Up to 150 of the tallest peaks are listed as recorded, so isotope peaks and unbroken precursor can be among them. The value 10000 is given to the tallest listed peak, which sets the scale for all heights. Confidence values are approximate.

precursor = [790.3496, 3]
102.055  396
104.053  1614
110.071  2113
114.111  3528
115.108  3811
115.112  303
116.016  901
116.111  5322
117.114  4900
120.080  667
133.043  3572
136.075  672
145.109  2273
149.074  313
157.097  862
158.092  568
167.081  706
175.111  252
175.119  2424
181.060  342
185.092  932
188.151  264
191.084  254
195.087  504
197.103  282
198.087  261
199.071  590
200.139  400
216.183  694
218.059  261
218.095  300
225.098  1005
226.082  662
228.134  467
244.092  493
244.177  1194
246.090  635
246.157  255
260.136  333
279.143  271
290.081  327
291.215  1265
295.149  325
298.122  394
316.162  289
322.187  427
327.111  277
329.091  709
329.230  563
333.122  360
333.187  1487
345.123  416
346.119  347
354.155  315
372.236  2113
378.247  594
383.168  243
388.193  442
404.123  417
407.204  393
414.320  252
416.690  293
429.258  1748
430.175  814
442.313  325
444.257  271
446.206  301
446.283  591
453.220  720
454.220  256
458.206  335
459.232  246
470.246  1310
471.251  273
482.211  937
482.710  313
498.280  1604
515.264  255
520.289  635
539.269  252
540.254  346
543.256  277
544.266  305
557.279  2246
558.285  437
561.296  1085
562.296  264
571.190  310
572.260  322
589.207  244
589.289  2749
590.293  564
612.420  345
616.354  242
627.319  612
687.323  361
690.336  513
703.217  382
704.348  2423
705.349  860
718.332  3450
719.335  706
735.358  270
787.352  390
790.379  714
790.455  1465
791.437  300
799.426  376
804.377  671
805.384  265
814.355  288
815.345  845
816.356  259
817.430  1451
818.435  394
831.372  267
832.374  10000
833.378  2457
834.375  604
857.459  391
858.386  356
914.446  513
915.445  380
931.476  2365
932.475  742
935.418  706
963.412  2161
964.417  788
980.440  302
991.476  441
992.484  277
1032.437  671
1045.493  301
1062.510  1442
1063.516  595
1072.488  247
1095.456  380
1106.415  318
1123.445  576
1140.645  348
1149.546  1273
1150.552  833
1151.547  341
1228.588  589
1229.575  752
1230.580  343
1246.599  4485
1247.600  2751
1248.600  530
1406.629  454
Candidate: (+144.10)-VQGC(+57.02)ENMC(+57.02)PSMNLFSHGTR (near certain, 99%)
Modified residues: an iTRAQ 4-plex tag on the N-terminus, carbamidomethylation on C4 and carbamidomethylation on C8
Monoisotopic mass: 2368.0303 Da
Matched intensity: 82%
Cleavages seen: 17 of 18
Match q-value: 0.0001
Protein: Acrosomal protein SP-10 (Acrv1, P50289)
Protein positions: 228-246
Species: Mus musculus
Residues whose order the peaks leave open: G17-T18
Marked peaks: 832.37 is b6; 116.11 is reporter ion; 117.11 is reporter ion; 1246.60 is y11; 115.11 is reporter ion; 133.04 is immonium C(cam); 114.11 is reporter ion; 718.33 is b5; 1247.60 is y11 M+1; 589.29 is b4; 833.38 is b6 M+1; 175.12 is y1; 704.35 is y6; 931.48 is y8; 145.11 is tag ion; 557.28 is y5; 963.41 is b7; 110.07 is immonium H; 372.24 is b2; 429.26 is b3; 104.05 is immonium M; 333.19 is y3; 817.43 is y7; 1062.51 is y9; 470.25 is y4; 1149.55 is y10; 244.18 is b1; 561.30 is a4; 225.10 is int. SH; 185.09 is int. PS; 157.10 is int. PS-CO; 705.35 is y6 M+1; 815.35 is b6-NH3; 1150.55 is y10 M+1; 430.18 is int. PSMN; 964.42 is b7 M+1; 1229.58 is y11-NH3; 932.48 is y8 M+1; 453.22 is y4-NH3; 167.08 is int. PS-H2O; 719.34 is b5 M+1; 935.42 is a7; 216.18 is a1; 804.38 is a6; 120.08 is immonium F; 226.08 is int. EN-H2O; 246.09 is int. NM; 834.38 is b6 M+2; 1063.52 is y9 M+1; 1228.59 is y11-H2O; 1123.45 is b8; 158.09 is y1-NH3; 590.29 is b4 M+1; 1248.60 is y11 M+2; 690.34 is a5; 914.45 is y8-NH3; 195.09 is int. HG; 244.09 is int. EN; 228.13 is int. NL; 1406.63 is y12; 558.29 is y5 M+1; 404.12 is int. C(+57.02)EN; 345.12 is int. C(+57.02)PS; 200.14 is int. NL-CO; 102.06 is immonium E; 818.44 is y7 M+1; 1095.46 is a8; 915.45 is y8-NH3 M+1; 799.43 is y7-H2O; 687.32 is y6-NH3; 333.12 is int. SMN; 346.12 is int. QGC(+57.02); 540.25 is y5-NH3; 1230.58 is y11-NH3 M+1; 1151.55 is y10 M+2; 290.08 is int. C(+57.02)E; 572.26 is b4-NH3; 1106.42 is b8-NH3; 115.11 is reporter ion; 1045.49 is y9-NH3; 446.21 is int. SMNL; 218.10 is int. NM-CO; 316.16 is y3-NH3; 814.36 is b6-H2O; 197.10 is int. SH-CO; 543.26 is int. PSMNL; 327.11 is int. C(+57.02)PS-H2O; 471.25 is y4 M+1; 279.14 is y5++; 805.38 is a6 M+1; 562.30 is a4 M+1; 218.06 is int. GC(+57.02); 454.22 is y4-NH3 M+1; 539.27 is y5-H2O; 383.17 is int. SHGT

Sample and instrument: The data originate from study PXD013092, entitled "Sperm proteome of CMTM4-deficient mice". The sample was obtained from Mus musculus. The sample: material: sperm; itraq mix: Cmtm4 knockout and wild type. Peptides were generated by digestion with trypsin. Data were collected on Q Exactive.